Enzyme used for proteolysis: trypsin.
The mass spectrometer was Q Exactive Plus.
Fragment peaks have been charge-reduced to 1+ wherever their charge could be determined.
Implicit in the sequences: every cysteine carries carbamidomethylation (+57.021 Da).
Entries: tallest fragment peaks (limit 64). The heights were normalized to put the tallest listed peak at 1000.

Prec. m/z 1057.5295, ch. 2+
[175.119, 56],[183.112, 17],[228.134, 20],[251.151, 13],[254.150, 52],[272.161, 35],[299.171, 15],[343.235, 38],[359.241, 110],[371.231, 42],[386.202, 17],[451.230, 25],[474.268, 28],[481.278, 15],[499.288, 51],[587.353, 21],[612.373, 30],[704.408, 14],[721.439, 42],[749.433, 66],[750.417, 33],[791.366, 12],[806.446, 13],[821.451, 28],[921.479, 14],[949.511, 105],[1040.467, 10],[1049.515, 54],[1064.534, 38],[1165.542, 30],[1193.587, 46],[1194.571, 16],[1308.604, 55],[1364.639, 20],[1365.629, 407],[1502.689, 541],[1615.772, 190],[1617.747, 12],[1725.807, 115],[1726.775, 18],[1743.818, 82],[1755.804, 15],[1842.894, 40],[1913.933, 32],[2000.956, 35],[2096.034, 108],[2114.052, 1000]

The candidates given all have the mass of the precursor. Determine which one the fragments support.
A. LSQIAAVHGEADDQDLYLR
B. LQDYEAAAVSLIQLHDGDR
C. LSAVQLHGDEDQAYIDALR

C.

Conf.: 99%
Interpreted peaks: y1 = 175.119, b2-H2O = 183.112, VQ internal = 228.134, LH internal = 251.151, b3-H2O = 254.150, b3 = 272.161, AVQ internal = 299.171, a4 = 343.235, y3 = 359.241, b4 = 371.231, SAVQ internal = 386.202, y4 = 474.268, b5-H2O = 481.278, b5 = 499.288, y5 = 587.353, b6 = 612.373, a7 = 721.439, b7 = 749.433, y6 = 750.417, b8 = 806.446, y7 = 821.451, b9 = 921.479, y8 = 949.511, y9 = 1064.534, b11 = 1165.542, y10 = 1193.587, y11 = 1308.604, b13 = 1364.639, y12 = 1365.629, y13 = 1502.689, y14 = 1615.772, y15-H2O = 1725.807, y15 = 1743.818, b16 = 1755.804, y16 = 1842.894, y17 = 1913.933, y18 = 2000.956, prec = 2114.052